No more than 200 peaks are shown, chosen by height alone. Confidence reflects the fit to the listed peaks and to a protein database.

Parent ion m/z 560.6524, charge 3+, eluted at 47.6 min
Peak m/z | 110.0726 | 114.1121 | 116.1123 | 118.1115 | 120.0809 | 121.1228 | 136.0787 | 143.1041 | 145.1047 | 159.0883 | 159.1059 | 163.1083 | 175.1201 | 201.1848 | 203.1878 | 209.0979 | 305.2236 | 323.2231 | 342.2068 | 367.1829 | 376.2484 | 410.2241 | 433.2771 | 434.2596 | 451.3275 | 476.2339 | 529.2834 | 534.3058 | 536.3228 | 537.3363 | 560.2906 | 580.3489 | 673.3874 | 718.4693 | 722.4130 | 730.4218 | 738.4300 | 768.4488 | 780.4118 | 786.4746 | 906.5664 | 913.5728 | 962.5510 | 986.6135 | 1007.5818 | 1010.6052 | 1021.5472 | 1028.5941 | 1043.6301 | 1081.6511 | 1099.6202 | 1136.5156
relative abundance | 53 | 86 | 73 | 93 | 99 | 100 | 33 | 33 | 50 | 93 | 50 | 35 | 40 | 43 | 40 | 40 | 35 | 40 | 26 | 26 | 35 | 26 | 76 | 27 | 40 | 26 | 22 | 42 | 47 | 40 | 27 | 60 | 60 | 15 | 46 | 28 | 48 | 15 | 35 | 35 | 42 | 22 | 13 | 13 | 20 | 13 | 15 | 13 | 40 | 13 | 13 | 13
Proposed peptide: (itraq8)-QFAEILHFTLR picked at isotope +1, toss-up, 60%; else (itraq8)-EFAEILHFTLR, long shot, 30%
Fragment matches under the best match:
m/z 110.0726: imm(H)
m/z 114.1121: reporter
m/z 116.1123: reporter
m/z 118.1115: reporter
m/z 121.1228: reporter
m/z 175.1201: y1
m/z 433.2771: b1
m/z 536.3228: y4
m/z 580.3489: b2
m/z 673.3874: y5
m/z 768.4488: y6-18
m/z 780.4118: b4
m/z 786.4746: y6
m/z 1010.6052: y8-18
m/z 1028.5941: y8
m/z 1099.6202: y9

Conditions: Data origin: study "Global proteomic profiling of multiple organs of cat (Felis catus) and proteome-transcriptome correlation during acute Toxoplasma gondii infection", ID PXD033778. Sampled organism(s): Felis catus. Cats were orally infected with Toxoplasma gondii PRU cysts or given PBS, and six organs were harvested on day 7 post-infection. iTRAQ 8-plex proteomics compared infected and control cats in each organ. The sample: time: 7 days post-infection. Digestion was done with trypsin. The instrument in this experiment was TripleTOF 5600.